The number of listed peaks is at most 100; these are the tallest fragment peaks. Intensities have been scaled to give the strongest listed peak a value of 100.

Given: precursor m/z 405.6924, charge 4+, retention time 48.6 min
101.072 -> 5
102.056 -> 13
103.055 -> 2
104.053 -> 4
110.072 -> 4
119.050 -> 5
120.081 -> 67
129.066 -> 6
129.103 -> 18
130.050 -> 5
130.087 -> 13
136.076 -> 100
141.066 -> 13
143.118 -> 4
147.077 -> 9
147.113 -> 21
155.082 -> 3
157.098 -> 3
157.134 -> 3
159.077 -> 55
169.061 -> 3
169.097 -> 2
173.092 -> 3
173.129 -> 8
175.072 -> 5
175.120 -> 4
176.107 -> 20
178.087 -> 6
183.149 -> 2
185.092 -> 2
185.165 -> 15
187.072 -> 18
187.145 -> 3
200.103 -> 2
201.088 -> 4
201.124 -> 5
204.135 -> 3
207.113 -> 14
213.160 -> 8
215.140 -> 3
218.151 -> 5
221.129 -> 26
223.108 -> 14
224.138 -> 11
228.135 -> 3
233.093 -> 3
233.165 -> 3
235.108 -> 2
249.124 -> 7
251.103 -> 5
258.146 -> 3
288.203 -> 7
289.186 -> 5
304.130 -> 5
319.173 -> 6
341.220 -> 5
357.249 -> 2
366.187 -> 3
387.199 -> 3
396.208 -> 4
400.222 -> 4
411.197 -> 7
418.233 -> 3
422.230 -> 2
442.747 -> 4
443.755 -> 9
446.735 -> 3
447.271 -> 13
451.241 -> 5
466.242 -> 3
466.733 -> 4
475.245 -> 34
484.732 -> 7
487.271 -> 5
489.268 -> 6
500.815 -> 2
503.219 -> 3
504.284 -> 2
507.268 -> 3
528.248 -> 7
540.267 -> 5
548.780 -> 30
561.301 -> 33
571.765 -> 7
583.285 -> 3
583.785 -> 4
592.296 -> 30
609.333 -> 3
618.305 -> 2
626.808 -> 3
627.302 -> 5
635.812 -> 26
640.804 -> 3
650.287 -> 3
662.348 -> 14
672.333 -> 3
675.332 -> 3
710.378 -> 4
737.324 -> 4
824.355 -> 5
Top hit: DAYSSFGSRSDSRGK
Reliability: 99%
Modified residues: none
Explained intensity: 58%
Backbone bonds with an ion: 9 of 14
Protein's organism: Homo sapiens
Order not shown by the fragments: D1-A2, S8-D11, S12-R13
Assignments: imm. F at 120.081, y1-18 at 129.103, y1-17 at 130.087, imm. Y at 136.076, internal SS-28 at 147.077, y1 at 147.113, a2 at 159.077, b2-18 at 169.061, internal SS at 175.072, b2 at 187.072, y2 at 204.135, internal AY-28 at 207.113, internal YS-28 at 223.108, y4^2+ at 224.138, internal YS-18 at 233.093, internal AY at 235.108, internal YS at 251.103, y10^3+ at 366.187, y8^2+ at 446.735, y4 at 447.271, y9-18^2+ at 466.242, y9-17^2+ at 466.733, y9^2+ at 475.245, y10-17^2+ at 540.267, y10^2+ at 548.780, y11-18^2+ at 583.285, y11-17^2+ at 583.785, y11^2+ at 592.296, y12-18^2+ at 626.808, y12-17^2+ at 627.302, y12^2+ at 635.812, b14^2+ at 737.324

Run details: Taxonomy: Homo sapiens. Recorded for this sample: material: colorectal tissue, microdissected cells (FFPE); clinical group: normal mucosa. Enzyme: trypsin. The data were collected using HCD fragmentation.